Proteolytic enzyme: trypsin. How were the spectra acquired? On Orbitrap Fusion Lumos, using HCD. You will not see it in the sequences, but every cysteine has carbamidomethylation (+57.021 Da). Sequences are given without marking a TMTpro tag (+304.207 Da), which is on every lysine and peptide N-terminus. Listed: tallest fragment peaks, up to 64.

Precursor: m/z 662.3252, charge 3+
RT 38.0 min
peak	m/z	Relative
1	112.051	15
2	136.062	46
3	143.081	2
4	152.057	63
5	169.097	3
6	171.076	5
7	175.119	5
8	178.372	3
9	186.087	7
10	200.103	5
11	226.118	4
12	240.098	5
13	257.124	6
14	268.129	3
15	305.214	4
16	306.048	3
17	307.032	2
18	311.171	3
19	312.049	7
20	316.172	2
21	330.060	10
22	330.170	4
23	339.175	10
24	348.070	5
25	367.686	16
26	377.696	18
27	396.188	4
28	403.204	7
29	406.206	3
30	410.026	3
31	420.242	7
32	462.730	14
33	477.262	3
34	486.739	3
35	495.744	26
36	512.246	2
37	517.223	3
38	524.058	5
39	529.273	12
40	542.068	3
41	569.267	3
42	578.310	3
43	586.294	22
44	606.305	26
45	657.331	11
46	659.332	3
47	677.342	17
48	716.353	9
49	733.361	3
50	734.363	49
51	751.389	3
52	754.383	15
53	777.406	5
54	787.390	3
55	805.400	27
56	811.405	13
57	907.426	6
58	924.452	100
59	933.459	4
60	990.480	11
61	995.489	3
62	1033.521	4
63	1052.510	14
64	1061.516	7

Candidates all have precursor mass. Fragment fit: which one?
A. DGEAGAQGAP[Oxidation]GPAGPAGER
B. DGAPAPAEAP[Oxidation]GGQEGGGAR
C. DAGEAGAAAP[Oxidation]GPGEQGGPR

Option A. Matched b and y ions by option: 21 for A, 3 for B and 4 for C.

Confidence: 90%
Annotation:
y1: 175.12
y5: 529.27
y6: 586.29
y7: 657.33
y8: 754.38
y8^2: 377.70
y9: 811.41
y9^2: 406.21
y10: 924.45
y10^2: 462.73
y11: 995.49
y12: 1052.51
b1: 420.24
b2: 477.26
b3: 606.31
b4: 677.34
b5: 734.36
b6: 805.40
b7: 933.46
b8: 990.48
b9: 1061.52
y5-NH3: 512.25
y6-NH3: 569.27
y10-NH3: 907.43
b4-H2O: 659.33
b5-H2O: 716.35
b6-H2O: 787.39
a3: 578.31
a6: 777.41
a9: 1033.52
int P[Oxidation]G-CO: 143.08
int PA: 169.10
int P[Oxidation]G: 171.08
int QG: 186.09
int AQ: 200.10
int GPA: 226.12
int GAQ: 257.12
int P[Oxidation]GP: 268.13
int P[Oxidation]GPAG: 396.19
intact tag: 305.21